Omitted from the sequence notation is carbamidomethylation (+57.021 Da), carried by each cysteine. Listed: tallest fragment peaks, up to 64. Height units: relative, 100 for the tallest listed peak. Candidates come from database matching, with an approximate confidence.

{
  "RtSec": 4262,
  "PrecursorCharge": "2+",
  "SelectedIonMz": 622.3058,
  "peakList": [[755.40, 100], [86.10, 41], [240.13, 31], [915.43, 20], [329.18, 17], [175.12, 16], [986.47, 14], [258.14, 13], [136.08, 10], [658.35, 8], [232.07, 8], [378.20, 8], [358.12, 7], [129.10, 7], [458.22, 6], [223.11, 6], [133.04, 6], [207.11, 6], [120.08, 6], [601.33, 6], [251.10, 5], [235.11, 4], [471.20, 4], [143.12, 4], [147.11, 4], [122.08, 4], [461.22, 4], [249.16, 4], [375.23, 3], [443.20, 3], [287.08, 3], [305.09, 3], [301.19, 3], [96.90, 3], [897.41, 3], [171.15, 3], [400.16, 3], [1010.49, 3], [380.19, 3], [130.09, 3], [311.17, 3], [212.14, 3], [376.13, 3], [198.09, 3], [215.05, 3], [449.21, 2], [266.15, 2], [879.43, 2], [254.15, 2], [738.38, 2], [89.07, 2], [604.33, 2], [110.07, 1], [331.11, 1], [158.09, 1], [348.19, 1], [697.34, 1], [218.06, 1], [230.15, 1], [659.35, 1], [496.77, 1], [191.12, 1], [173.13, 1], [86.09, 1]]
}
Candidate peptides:
- GSIACPGPETVR - confident, 99%
Error: -4.5 ppm; Matched intensity: 71%; Backbone bonds with an ion: 7 of 11; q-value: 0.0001
Peak labels: 175.12 y1 +R, 375.23 y3 +TV, 601.33 y5 +PE, 658.35 y6 +G, 755.40 y7 +P, 378.20 y7^2, 915.43 y8 +C, 458.22 y8^2, 986.47 y9 +A, 258.14 b3 +GSI, 329.18 b4 +A, 158.09 y1-NH3, 738.38 y7-NH3, 897.41 y8-H2O, 449.21 y8-H2O^2, 240.13 b3-H2O, 311.17 b4-H2O, 471.20 b5-H2O, 230.15 a3, 301.19 a4, 232.07 AC internal, 86.10 L/I immonium, 133.04 C(cam) immonium

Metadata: Cell pellets lysed in SDT buffer with bead beating and heating; FASP tryptic digestion; nanoLC on 50 cm PepMap C18 column, 260 min gradient, Q Exactive Plus Orbitrap; 13C/12C of peptides by Calis-p. For digestion, trypsin was used. The technique used to fragment the peptides was HCD.